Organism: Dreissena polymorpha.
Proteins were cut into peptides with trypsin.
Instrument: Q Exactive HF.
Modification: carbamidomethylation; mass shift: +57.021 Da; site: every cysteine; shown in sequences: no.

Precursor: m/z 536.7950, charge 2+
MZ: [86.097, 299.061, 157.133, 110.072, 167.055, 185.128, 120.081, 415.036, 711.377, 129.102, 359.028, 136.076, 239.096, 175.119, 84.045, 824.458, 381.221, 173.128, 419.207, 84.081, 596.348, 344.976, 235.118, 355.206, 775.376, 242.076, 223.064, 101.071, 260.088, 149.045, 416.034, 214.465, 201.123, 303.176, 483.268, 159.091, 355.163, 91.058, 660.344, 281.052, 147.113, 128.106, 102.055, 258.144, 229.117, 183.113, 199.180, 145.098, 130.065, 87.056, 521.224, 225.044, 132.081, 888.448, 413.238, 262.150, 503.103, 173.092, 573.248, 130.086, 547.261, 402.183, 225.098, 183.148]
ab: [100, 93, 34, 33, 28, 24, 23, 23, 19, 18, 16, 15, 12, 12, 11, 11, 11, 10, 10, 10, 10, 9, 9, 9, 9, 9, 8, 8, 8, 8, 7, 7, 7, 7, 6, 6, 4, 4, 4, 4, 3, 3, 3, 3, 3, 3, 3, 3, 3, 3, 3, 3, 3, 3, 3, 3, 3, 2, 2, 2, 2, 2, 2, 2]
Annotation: y1 +R at 175.119, y3 +PM(+15.99) at 419.207, y4 +Q at 547.261, y5 +I at 660.344, y6 +D at 775.376, y7 +L at 888.448, b2 +AL at 185.128, b4 +LD at 413.238, y3-CH4SO at 355.206, y3-NH3 at 402.183, y4-CH4SO at 483.268, y5-CH4SO at 596.348, y6-CH4SO at 711.377, y7-CH4SO at 824.458, a2 at 157.133, immonium Q-NH3 at 84.045, immonium L/I at 86.097, immonium Q at 101.071
Proposed peptide: ALLDIQPM(+15.99)R, 99%
Modifications: oxidation on M8; Chemical formula: C46H81N13O14S; Precursor error: +0.7 ppm; Explained intensity: 38%; Backbone bonds with an ion: 6 of 8; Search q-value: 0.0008; Taxon: Dreissena polymorpha; Neutral mass: 1071.575 Da; Residues whose order the peaks leave open: A1-L2, P7-M8